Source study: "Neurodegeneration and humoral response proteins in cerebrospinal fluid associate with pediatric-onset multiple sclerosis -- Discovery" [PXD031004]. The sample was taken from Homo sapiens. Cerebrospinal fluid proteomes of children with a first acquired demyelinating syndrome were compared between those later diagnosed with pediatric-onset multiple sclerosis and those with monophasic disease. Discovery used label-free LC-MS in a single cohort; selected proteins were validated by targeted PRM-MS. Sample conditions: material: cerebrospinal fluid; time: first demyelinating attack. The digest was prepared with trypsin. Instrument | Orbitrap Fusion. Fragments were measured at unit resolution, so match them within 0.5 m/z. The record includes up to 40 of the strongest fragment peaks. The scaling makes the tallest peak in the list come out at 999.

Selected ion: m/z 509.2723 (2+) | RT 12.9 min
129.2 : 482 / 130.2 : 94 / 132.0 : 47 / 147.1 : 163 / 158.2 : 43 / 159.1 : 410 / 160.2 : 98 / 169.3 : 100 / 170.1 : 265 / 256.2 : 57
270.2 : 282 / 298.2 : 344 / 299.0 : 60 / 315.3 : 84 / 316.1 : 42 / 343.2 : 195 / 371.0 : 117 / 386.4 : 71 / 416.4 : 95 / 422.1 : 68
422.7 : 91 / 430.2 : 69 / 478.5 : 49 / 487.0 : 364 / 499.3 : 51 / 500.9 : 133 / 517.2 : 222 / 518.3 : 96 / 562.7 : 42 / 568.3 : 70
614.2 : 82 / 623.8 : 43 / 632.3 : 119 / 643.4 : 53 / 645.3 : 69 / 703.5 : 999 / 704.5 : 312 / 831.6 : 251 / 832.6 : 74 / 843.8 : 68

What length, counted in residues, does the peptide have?
9 amino acid residues.

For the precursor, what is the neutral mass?
The m/z less the proton mass (1.00728), all multiplied by 2, is 1016.530 Da.

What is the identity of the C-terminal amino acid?
Lysine (K).

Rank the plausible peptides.
WKADSSPVK, probability 0.99

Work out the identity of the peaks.
129.2 = y1-H2O | 147.1 = y1 | 298.2 = b2-NH3 | 315.3 = b2 | 343.2 = y3 | 386.4 = b3 | 416.4 = y8 2+ | 430.2 = y4 | 499.3 = y5-H2O | 517.2 = y5 | 518.3 = y5 isotope | 632.3 = y6 | 703.5 = y7 | 704.5 = y7 isotope | 831.6 = y8 | 832.6 = y8 isotope